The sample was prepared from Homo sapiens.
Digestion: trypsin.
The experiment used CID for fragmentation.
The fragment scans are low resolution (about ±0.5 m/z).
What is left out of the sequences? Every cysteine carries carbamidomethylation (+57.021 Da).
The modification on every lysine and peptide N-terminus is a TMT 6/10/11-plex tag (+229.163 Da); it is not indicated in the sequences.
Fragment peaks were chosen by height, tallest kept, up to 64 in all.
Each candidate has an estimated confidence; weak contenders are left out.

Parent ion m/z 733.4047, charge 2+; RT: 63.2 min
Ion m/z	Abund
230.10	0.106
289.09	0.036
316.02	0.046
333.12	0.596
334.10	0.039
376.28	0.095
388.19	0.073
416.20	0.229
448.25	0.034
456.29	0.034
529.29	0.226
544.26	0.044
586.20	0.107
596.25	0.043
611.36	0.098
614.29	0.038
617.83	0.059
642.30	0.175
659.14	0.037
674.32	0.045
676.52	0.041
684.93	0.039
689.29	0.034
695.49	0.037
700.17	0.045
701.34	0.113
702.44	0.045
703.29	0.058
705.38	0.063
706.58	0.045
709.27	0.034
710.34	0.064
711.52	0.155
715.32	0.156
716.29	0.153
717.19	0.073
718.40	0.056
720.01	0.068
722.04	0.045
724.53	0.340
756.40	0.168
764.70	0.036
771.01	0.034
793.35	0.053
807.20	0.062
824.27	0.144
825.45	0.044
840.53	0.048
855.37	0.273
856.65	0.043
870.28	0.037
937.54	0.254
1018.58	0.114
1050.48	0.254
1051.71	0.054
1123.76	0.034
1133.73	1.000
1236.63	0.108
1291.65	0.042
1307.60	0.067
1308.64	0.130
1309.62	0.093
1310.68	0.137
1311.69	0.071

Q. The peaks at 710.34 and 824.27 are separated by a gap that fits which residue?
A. Gap: 113.93 | Match: asparagine (N) | Residue mass: 114.04

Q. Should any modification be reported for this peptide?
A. No reportable modification.

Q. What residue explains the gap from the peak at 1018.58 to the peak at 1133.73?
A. That is a gap of 115.15, so it matches aspartate (D) (residue mass 115.03).

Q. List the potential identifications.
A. WLLNVYDTGR
Estimated confidence: 99%
Runners-up: -

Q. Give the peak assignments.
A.
1133.73 → b7
333.12 → y3
724.53 → precursor-H2O 2+
855.37 → b5
937.54 → y8
1050.48 → y9
416.20 → b1
529.29 → b2
642.30 → b3
756.40 → b4
824.27 → y7
1018.58 → b6
611.36 → y5
388.19 → a1
710.34 → y6
316.02 → y3-NH3
825.45 → y7 isotope
1291.65 → b9
614.29 → a3
448.25 → y4